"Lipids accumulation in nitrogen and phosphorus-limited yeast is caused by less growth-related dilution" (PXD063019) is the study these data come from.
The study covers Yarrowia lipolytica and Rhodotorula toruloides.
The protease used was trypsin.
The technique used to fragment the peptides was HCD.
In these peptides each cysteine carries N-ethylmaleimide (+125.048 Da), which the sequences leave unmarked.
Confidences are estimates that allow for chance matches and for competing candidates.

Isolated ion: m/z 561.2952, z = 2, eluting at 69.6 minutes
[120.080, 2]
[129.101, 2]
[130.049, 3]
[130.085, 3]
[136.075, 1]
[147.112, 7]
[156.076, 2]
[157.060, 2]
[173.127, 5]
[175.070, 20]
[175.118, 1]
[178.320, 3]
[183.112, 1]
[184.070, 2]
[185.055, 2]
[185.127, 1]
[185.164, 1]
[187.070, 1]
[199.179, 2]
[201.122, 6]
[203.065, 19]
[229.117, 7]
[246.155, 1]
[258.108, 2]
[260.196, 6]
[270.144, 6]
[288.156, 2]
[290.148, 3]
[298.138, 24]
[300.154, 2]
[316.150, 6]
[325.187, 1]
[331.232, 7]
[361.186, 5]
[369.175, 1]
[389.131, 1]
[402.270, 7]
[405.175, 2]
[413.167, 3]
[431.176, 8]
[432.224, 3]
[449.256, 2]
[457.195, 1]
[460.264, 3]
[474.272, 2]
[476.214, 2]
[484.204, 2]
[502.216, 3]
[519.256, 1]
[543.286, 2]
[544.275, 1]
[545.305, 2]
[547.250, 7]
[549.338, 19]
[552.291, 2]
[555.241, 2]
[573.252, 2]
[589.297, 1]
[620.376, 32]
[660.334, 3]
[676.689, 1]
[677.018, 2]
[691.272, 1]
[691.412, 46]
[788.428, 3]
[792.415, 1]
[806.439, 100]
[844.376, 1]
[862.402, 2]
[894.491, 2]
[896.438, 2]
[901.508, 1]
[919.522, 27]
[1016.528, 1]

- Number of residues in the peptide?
  It has 11 residues.

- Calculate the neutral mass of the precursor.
  From (m/z − 1.00728) × 2 we get 1120.576 Da.

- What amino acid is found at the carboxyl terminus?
  K, lysine.

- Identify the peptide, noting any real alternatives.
  DSLDAAFAAIK
Match probability: 99%

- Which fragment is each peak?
  immonium F = 120.080; y1-H2O = 129.101; y1-NH3 = 130.085; y1 = 147.112; internal SL-CO = 173.127; a2 = 175.070; internal SL-H2O = 183.112; b2-H2O = 185.055; internal AI = 185.127; internal DA = 187.070; internal SL = 201.122; b2 = 203.065; internal LD = 229.117; internal DAA = 258.108; y2 = 260.196; a3 = 288.156; internal AAF = 290.148; b3-H2O = 298.138; internal LDA = 300.154; b3 = 316.150; y3 = 331.232; internal AAFA = 361.186; y4 = 402.270; internal DAAF = 405.175; b4-H2O = 413.167; b4 = 431.176; y9^2 = 460.264; b5-H2O = 484.204; b5 = 502.216; y5 = 549.338; parent-H2O^2 = 552.291; b6-H2O = 555.241; b6 = 573.252; y6 = 620.376; y7 = 691.412; y8-H2O = 788.428; y8 = 806.439; b9-H2O = 844.376; y9-H2O = 901.508; y9 = 919.522